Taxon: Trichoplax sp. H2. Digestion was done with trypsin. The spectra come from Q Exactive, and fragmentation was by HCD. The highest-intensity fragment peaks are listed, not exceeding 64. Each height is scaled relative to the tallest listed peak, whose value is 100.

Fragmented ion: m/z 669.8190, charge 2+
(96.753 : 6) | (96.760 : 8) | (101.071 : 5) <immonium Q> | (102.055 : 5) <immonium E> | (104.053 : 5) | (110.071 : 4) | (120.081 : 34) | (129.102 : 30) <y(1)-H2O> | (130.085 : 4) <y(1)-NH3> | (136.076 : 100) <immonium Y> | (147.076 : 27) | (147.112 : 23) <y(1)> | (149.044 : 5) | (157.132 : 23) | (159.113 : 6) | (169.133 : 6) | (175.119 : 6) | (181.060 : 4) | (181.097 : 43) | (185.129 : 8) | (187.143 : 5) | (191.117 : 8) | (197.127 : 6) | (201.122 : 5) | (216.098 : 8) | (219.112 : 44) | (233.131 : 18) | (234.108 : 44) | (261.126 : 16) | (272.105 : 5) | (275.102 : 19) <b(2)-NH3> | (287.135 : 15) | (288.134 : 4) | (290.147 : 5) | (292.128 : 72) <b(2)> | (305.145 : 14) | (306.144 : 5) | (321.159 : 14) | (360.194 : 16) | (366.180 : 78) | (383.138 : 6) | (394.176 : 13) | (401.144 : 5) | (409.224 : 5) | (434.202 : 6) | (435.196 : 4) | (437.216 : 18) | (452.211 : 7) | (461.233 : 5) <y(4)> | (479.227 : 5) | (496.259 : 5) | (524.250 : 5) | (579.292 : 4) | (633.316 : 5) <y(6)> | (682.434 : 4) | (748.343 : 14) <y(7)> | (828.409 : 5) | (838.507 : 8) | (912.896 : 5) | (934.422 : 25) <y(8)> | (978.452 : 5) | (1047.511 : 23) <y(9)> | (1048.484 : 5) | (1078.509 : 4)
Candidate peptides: {"YQIWDTAGQEK": "almost certain"}
Modifications: none
Elemental formula: C60H87N15O20
Theoretical neutral mass: 1337.6252 Da
Intensity explained: 35%
Bond coverage: 6 of 10
Protein: Uncharacterized protein (TRIADDRAFT_50216, B3RVN8)
Protein positions: 56-66
Neutral mass: 1337.623 Da
Order taken from the database: Y1-Q2, T6-A7, G8-E10